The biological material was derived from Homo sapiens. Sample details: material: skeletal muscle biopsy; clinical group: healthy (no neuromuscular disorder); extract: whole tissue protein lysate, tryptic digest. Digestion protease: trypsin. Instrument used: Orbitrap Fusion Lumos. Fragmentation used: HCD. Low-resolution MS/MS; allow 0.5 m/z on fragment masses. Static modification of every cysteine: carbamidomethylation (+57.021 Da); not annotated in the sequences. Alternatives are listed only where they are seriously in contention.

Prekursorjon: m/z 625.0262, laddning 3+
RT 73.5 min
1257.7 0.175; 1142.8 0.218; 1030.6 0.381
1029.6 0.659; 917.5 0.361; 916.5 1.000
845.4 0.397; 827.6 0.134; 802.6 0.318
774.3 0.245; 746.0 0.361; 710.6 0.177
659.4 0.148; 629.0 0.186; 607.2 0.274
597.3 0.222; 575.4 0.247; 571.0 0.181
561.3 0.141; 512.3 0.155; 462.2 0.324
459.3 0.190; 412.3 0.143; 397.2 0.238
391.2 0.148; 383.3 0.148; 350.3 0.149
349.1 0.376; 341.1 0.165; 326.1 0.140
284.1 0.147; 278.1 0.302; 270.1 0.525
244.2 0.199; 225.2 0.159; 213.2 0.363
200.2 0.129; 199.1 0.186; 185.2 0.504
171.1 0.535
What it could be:
1. GLVIAYNLLAADAELAKK	good, 90%
Chemical formula: C86H145N21O25 | Error: -8.1 ppm | Share of listed intensity explained: 53% | Protein match: Protein unc-45 homolog B (UNC45B, Q8IWX7) | Position in protein: 868-885 | Precursor neutral mass: 1872.057 Da | Order not fixed by the main ion series: G1-L2, A13-E14, L15-K18
Assignments: 916.5 y9, 1029.6 y10, 171.1 b2, 270.1 b3, 845.4 y8, 1030.6 y10 iso1, 746.0 y14^2, 917.5 y9 iso1, 802.6 y15^2, 774.3 y7, 1142.8 y11, 459.3 y4, 629.0 y12^2, 710.6 y13^2, 659.4 y6, 383.3 b4